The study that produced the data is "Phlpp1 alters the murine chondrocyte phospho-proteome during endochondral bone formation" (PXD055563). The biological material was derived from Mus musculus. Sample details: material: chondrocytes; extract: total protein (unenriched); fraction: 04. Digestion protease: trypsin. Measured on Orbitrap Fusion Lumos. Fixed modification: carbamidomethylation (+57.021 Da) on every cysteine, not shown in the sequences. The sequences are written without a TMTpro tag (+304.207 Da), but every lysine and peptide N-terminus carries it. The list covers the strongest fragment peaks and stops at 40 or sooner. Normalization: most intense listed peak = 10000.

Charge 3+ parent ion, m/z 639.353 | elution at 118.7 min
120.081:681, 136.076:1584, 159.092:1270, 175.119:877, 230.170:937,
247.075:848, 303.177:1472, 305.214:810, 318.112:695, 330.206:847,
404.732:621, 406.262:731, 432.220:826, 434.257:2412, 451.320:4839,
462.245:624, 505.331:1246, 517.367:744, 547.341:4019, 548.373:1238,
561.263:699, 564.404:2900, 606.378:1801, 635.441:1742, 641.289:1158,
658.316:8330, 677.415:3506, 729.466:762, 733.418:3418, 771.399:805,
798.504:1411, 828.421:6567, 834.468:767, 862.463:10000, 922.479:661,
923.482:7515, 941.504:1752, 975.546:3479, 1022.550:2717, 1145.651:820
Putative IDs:
- EIWELIGIPEEQR, confident, 99%
Modified residues: only the fixed ones
Monoisotopic mass: 1915.0376 Da
Explained intensity: 57%
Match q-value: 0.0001
Taxon: Mus musculus
Measured neutral mass: 1915.037 Da
Explained peaks: 175.12 y(1), 303.18 y(2), 432.22 y(3), 561.26 y(4), 658.32 y(5), 771.40 y(6), 828.42 y(7), 941.50 y(8), 434.26 b(1), 547.34 b(2), 733.42 b(3), 862.46 b(4), 975.55 b(5), 1145.65 b(7), 641.29 y(5)-17, 406.26 a(1), 834.47 a(4), 159.09 Imm-W, 305.21 whole tag